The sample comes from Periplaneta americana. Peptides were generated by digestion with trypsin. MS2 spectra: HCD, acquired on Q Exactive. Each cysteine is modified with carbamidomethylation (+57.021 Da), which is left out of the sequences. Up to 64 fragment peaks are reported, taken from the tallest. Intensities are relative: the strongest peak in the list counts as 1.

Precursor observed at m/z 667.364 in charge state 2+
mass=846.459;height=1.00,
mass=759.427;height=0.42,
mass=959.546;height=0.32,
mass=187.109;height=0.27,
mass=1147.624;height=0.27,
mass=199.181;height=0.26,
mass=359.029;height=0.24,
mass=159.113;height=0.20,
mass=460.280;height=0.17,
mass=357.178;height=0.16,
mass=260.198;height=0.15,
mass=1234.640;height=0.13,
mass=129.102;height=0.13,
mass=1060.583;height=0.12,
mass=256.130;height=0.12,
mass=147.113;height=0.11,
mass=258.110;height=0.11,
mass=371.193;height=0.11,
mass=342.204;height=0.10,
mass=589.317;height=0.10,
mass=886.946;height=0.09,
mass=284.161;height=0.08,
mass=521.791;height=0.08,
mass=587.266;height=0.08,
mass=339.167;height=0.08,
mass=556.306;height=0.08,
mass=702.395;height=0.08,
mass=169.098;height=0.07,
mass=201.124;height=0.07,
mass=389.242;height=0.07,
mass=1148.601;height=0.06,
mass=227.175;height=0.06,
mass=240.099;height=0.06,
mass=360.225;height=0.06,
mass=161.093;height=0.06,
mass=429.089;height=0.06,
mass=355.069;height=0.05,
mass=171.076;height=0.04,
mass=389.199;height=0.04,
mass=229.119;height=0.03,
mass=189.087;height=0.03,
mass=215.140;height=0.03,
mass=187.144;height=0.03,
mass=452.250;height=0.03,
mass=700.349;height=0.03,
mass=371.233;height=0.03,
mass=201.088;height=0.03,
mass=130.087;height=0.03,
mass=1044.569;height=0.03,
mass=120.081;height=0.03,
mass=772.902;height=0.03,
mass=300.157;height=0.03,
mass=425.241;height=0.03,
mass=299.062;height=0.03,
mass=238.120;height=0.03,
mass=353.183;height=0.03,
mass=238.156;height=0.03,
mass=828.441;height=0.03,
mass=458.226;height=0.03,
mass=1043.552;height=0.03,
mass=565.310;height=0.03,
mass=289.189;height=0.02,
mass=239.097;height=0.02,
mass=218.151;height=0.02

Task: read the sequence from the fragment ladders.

With m/z 667.364 and charge 2+, the precursor has a neutral mass of 1332.713 Da.

y ladder as read from the C-terminus, with water plus a proton (19.018) as the base:
y1 147.113: +128.095 = K
y2 260.198: +113.085 = L/I
y3 389.242: +129.044 = E
y4 460.280: +71.038 = A
y5 589.317: +129.037 = E
y7 759.427: +170.110 = tentatively A + V, or G + L/I, order unknown
y8 846.459: +87.032 = S
y9 959.546: +113.087 = L/I
y10 1060.583: +101.037 = T
y11 1147.624: +87.041 = S
What remains between the final y ion and the whole peptide (MH+)? 186.10 = tentatively W, or S + V, order unknown

The steps fix <186.10>STLS<170.110>EAELK, where a mass stands for residues that they leave open. Each L may be isoleucine.

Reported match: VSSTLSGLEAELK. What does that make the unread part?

VS weighs 186.100, for the gap of 186.10.
GL weighs 170.106, for the gap of 170.110.
Total: 1332.714 Da calculated, 1332.713 Da from the precursor.

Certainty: 0.99
Peak annotations: 129.102: y1-H2O | 130.087: y1-NH3 | 147.113: y1 | 159.113: a2 | 161.093: ST-CO internal | 169.098: b2-H2O | 171.076: ST-H2O internal | 187.109: b2 | 187.144: TL-CO internal | 189.087: ST internal | 201.088: EA internal | 201.124: LS internal | 215.140: TL internal | 256.130: b3-H2O | 260.198: y2 | 300.157: GLE internal | 357.178: b4-H2O | 371.193: GLEA internal | 371.233: y3-H2O | 389.242: y3 | 460.280: y4 | 521.791: y10-H2O 2+ | 565.310: y11-H2O 2+ | 589.317: y5 | 759.427: y7 | 828.441: y8-H2O | 846.459: y8 | 959.546: y9 | 1043.552: y10-NH3 | 1060.583: y10 | 1147.624: y11